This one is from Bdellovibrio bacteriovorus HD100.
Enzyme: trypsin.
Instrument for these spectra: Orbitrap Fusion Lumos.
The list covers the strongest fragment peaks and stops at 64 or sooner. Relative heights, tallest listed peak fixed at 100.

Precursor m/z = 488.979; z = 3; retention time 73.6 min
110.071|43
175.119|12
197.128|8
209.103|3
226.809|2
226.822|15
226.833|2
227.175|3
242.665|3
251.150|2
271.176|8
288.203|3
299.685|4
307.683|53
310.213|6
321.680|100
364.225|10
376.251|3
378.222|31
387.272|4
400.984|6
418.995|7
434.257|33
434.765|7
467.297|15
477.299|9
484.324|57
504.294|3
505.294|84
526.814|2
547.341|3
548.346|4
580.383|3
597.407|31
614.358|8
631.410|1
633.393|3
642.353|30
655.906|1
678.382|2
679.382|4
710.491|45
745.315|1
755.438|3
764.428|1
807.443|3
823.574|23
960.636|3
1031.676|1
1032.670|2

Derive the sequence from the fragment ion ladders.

The neutral mass calculated from the precursor m/z 488.979 and charge 3+ is 1463.915 Da.

y ladder (C-terminus first), start = water + proton (19.018):
y1 175.119: +156.101 = R
y2 288.203: +113.084 = L/I
y3 387.272: +99.069 = V
y4 484.324: +97.052 = P
y5 597.407: +113.083 = L/I
y6 710.491: +113.084 = L/I
y7 823.574: +113.083 = L/I
y8 960.636: +137.062 = H
y9 1031.676: +71.040 = A
Going from the last y ion to the whole peptide (MH+): 433.25 = E with the terminal +304.21

b ions in order from the N-terminus, measured from a proton (1.007):
b1 434.257: +433.250 = E with the terminal +304.21
b2 505.294: +71.037 = A
b3 642.353: +137.059 = H
b4 755.438: +113.085 = L/I

The peptide [TMTpro]-EAHLLLPVIR is the match, with a theoretical mass of 1463.915 Da. These steps cannot tell L from I.

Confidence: 99%
Assignments:
110.071 imm H
175.119 y1
197.128 int PV
209.103 int AH
227.175 int LL
242.665 y4²⁺
251.150 int HL
271.176 y2-NH3
288.203 y2
310.213 int LPV
321.680 b3²⁺
378.222 b4²⁺
387.272 y3
434.257 b1
434.765 b5²⁺
467.297 y4-NH3
477.299 a2
484.324 y4
505.294 b2
580.383 y5-NH3
597.407 y5
614.358 a3
642.353 b3
710.491 y6
755.438 b4
823.574 y7
960.636 y8
1031.676 y9
1032.670 y9 13C